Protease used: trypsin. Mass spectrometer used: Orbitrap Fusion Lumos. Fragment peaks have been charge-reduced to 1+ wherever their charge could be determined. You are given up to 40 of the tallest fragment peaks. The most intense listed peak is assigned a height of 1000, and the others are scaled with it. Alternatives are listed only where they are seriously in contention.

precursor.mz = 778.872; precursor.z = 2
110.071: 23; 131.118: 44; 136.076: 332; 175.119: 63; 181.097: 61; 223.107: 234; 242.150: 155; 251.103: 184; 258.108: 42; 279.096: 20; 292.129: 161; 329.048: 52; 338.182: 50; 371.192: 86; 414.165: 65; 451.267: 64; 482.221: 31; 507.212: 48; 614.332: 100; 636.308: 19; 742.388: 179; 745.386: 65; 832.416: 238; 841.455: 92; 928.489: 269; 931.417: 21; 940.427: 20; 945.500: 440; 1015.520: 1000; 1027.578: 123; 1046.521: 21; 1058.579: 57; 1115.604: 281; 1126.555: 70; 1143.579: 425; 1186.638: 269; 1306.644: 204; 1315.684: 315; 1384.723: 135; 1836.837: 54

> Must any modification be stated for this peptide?
Modifications to report: none.

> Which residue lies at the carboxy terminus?
That is arginine (R).

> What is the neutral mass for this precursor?
The neutral mass is 1555.729 Da, from (m/z − 1.00728) × 2.

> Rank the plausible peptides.
SYYQSSVQYLYR
Confidence: secure, 99%

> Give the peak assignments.
  136.076 imm. Y
  175.119 y1
  223.107 a2
  251.103 b2
  292.129 int(YQ)
  338.182 y2
  414.165 b3
  451.267 y3
  614.332 y4
  742.388 y5
  841.455 y6
  928.489 y7
  1015.520 y8
  1126.555 y9-NH3
  1143.579 y9
  1306.644 y10

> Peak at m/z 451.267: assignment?
The ion at m/z 451.267 is y3, corresponding to the last 3 residues (LYR), charge 1+.

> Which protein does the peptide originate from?
Dynein axonemal assembly factor 5 (DNAAF5, Q86Y56), residues 781 to 792.

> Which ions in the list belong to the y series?
y1, y2, y3, y4, y5, y6, y7, y8, y9 and y10.